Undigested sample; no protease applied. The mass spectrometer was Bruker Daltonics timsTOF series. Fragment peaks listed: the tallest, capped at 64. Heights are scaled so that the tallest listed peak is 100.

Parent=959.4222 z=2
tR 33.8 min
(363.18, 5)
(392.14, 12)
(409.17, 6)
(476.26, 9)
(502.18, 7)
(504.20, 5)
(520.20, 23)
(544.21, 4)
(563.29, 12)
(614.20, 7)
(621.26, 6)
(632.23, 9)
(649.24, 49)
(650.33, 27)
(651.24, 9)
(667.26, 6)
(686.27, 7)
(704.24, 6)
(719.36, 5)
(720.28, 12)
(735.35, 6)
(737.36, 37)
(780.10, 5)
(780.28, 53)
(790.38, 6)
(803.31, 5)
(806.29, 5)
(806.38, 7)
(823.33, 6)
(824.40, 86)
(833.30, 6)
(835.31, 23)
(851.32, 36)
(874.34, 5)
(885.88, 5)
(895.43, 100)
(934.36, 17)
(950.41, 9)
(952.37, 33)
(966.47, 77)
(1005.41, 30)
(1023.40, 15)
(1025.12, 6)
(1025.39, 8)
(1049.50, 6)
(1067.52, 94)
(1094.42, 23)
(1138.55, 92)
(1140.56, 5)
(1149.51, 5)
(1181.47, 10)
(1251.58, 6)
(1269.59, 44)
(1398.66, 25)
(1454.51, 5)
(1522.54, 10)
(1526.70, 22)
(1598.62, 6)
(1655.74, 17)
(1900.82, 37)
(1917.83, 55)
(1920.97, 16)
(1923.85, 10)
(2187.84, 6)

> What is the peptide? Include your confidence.
* DFEQEMATAASSSSLEKS: 0.99

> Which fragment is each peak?
363.18	y3
392.14	b3
520.20	b4
649.24	b5
650.33	y6
719.36	y7-H2O
737.36	y7
780.28	b6
806.38	y8-H2O
823.33	a7
824.40	y8
851.32	b7
895.43	y9
934.36	b8-H2O
950.41	prec-H2O++
952.37	b8
966.47	y10
1023.40	b9
1049.50	y11-H2O
1067.52	y11
1138.55	y12
1181.47	b11
1251.58	y13-H2O
1269.59	y13
1526.70	y15
1655.74	y16
1917.83	prec

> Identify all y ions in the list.
y3, y6, y7, y8, y9, y10, y11, y12, y13, y15 and y16.

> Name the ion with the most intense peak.
The peak at m/z 895.43 comes from y9, that is, the last 9 residues (ASSSSLEKS), charge 1+.

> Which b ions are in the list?
b3, b4, b5, b6, b7, b8, b9 and b11.

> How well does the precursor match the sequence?
m/z (calc) = 959.4228; error = -0.6 ppm.